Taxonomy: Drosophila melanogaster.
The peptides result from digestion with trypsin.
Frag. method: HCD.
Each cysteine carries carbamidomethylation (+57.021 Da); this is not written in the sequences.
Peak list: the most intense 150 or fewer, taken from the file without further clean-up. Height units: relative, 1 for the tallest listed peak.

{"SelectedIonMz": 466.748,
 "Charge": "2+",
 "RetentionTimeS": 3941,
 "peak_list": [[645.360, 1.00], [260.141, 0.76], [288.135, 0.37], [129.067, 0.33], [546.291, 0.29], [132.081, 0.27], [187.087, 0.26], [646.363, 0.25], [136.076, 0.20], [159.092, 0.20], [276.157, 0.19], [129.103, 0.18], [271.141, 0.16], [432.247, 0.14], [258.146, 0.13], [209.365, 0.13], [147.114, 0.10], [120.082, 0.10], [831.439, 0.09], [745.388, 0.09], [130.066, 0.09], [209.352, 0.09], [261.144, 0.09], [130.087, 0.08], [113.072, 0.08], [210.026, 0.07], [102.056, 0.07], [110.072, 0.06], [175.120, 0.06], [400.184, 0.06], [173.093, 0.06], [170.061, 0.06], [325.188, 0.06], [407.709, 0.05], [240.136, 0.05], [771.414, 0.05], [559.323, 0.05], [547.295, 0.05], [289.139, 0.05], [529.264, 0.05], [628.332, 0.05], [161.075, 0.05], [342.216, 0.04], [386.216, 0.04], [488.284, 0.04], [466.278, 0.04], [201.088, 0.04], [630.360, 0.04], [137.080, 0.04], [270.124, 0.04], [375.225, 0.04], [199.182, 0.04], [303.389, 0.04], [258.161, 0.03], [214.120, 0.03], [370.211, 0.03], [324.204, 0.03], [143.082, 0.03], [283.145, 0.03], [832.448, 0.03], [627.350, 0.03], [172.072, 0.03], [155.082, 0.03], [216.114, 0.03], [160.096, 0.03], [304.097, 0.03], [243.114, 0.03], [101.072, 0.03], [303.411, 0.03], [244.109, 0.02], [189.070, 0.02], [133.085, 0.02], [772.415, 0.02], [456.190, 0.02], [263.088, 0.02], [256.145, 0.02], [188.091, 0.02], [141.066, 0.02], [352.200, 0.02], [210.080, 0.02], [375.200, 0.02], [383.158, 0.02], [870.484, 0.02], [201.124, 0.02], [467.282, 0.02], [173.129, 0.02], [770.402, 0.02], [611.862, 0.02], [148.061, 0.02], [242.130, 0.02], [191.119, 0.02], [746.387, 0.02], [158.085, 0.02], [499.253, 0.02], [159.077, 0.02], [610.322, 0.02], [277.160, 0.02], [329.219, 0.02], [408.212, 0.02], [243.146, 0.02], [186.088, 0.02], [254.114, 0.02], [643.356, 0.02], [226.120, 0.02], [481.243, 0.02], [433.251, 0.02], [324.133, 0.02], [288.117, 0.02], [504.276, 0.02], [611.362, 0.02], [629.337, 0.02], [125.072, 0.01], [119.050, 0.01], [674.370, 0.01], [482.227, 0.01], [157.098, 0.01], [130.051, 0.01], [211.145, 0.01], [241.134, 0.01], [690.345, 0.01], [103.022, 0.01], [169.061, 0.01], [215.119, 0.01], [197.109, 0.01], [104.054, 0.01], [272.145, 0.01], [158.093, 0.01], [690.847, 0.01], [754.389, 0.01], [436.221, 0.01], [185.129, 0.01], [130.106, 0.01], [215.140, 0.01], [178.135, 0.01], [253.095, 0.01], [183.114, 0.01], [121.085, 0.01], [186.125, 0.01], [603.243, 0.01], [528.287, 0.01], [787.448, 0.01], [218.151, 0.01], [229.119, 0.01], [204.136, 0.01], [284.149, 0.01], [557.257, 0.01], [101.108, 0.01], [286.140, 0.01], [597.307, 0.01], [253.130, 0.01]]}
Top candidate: TWVNGVEK (confidence 99%)
Modified residues: none; Bonds covered: 7 of 7; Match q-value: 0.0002; From protein: GH23390p (Dmel\CG6028, Q95SI7); Taxon: Drosophila melanogaster; Neutral mass: 931.481 Da; Order taken from the database: none
Ions assigned: y6 at 645.36, a2 at 260.14, b2 at 288.14, y5 at 546.29, y6 isotope at 646.36, imm(W) at 159.09, y2 at 276.16, y1-18 at 129.10, VNG internal at 271.14, y4 at 432.25, y2-18 at 258.15, y1 at 147.11, y7 at 831.44, a2 isotope at 261.14, y1-17 at 130.09, imm(E) at 102.06, NGVE internal at 400.18, y7-17(2+) at 407.71, y5 isotope at 547.30, b2 isotope at 289.14, y5-17 at 529.26, y6-17 at 628.33, b2-18 at 270.12, y3 at 375.23, VN internal at 214.12, VNGV internal at 370.21, y7 isotope at 832.45, y6-18 at 627.35, NG internal at 172.07, imm(W) isotope at 160.10, VE-28 internal at 201.12, y2 isotope at 277.16, y7-17(2+) isotope at 408.21, y4 isotope at 433.25, y6-17 isotope at 629.34, GV internal at 157.10, VNG internal isotope at 272.15, VN-28 internal at 186.13, VE internal at 229.12, imm(K) at 101.11, GVE internal at 286.14
Likely interfering peptide: AEANPWADHVQEKPNR [z=4] - y1 at 175.12, b2 at 201.09, y3 at 386.22, y5 at 643.36, y6 at 771.41, y7 at 870.48